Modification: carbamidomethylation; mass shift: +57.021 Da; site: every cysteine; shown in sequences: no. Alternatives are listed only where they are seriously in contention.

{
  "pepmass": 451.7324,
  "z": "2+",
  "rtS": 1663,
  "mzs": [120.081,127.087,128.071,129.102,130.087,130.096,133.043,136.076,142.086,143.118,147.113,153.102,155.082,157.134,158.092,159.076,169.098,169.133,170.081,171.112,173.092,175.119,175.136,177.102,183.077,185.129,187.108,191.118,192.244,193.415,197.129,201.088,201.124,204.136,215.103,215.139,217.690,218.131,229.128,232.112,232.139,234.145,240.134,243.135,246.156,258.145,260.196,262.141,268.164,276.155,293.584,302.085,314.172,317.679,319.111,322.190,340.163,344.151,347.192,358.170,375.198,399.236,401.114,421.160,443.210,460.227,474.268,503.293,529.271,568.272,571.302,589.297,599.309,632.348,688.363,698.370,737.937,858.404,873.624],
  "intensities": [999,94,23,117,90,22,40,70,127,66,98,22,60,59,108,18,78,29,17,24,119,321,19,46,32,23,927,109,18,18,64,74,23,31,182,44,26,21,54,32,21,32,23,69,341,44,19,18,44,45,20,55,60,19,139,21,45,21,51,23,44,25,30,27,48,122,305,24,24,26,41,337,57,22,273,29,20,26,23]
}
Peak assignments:
175.119: y1
246.156: y2
375.198: y3
474.268: y4
589.297: y5
688.363: y6
215.103: b2
314.172: b3
158.092: y1-NH3
229.128: y2-NH3
358.170: y3-NH3
187.108: a2
173.092: int EA-CO
183.077: int EA-H2O
201.088: int EA
ID: DVVDVEAR - 99%
Monoisotopic mass: 901.4505 Da
Precursor error: -0.3 ppm
Explained intensity: 46%
Backbone bonds with an ion: 6 of 7
From protein: Secreted 5'-nucleotidase (PMI0047, B4F2Y3)
Position in protein: 307-314
Observed mass: 901.450 Da

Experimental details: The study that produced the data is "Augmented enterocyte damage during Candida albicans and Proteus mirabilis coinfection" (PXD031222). Species listed for the study: Candida albicans and Proteus mirabilis HI4320. Sample conditions: strain: HI4320; medium: KBM cell culture medium; treatment: none (unconditioned medium); time: 5 h. The enzyme used for digestion was trypsin. The mass spectrometer used for acquisition was Q Exactive HF.